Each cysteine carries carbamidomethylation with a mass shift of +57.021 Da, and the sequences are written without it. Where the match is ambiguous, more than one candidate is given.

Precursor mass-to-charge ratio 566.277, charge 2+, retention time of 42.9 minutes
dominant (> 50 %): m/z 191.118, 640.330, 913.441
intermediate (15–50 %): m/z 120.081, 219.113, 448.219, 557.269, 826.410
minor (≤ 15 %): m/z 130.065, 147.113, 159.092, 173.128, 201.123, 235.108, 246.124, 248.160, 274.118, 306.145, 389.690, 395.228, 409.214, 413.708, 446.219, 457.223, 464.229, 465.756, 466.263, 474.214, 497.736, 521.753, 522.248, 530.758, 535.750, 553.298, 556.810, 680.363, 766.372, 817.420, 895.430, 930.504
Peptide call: AFSWSSAFTK [near certain]
Modified residues: none
Monoisotopic mass: 1130.5397 Da
Bonds covered: 9 of 9
Ions assigned: 120.08 immonium F, 147.11 y1, 159.09 immonium W, 191.12 a2, 219.11 b2, 235.11 internal-FS, 246.12 internal-SW-CO, 248.16 y2, 274.12 internal-SW, 306.15 b3, 395.23 y3, 413.71 y7 2+, 448.22 y8-H2O 2+, 457.22 y8 2+, 466.26 y4, 474.21 b4-H2O, 521.75 y9-H2O 2+, 522.25 y9-NH3 2+, 530.76 y9 2+, 553.30 y5, 557.27 p-H2O 2+, 640.33 y6, 826.41 y7, 895.43 y8-H2O, 913.44 y8

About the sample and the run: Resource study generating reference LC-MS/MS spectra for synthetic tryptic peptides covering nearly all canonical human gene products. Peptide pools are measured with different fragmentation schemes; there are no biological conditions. Conditions of this sample: run type: standard. Spectra were acquired by HCD fragmentation. The sample consists of synthetic peptides.